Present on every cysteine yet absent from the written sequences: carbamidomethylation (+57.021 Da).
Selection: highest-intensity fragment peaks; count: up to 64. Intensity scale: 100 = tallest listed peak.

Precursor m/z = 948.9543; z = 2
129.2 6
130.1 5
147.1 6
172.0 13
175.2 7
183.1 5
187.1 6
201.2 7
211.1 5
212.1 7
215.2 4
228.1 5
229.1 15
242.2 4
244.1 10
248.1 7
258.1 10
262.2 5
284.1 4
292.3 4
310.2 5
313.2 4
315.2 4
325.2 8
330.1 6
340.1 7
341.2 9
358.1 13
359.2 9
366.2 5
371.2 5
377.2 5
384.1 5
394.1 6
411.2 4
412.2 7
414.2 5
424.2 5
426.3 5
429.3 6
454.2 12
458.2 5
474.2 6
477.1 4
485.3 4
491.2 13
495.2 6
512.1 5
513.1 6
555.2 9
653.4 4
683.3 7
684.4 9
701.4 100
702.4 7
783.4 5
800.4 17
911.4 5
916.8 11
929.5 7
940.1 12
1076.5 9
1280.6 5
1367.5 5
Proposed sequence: NGGEATSGFFEVPLNETK - confident
Calculated mass: 1895.8901 Da | Explained intensity: 63% | Precursor neutral mass: 1895.894 Da
Ion assignments: y1 = 147.1, y2 = 248.1, y3 = 377.2, y4 = 491.2, y6 = 701.4, y7 = 800.4, y8 = 929.5, y9 = 1076.5, y11 = 1280.6, b2 = 172.0, b3 = 229.1, b4 = 358.1, b5 = 429.3, y1-H2O = 129.2, y4-NH3 = 474.2, y6-H2O = 683.3, y7-NH3 = 783.4, y8-H2O = 911.4, b3-H2O = 211.1, b3-NH3 = 212.1, b4-H2O = 340.1, b4-NH3 = 341.2, b5-H2O = 411.2, b5-NH3 = 412.2, b6-H2O = 512.1, b6-NH3 = 513.1, a3 = 201.2, a4 = 330.1, y6-NH3 or y12^2 = 684.4, precursor-H2O^2 = 940.1, y6 13C = 702.4

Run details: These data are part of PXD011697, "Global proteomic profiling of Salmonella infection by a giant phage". The sample was prepared from Salmonella phage SPN3US. Protease used: trypsin. Note that the instrument was Orbitrap Fusion Lumos. Fragment m/z values are accurate only to about 0.5.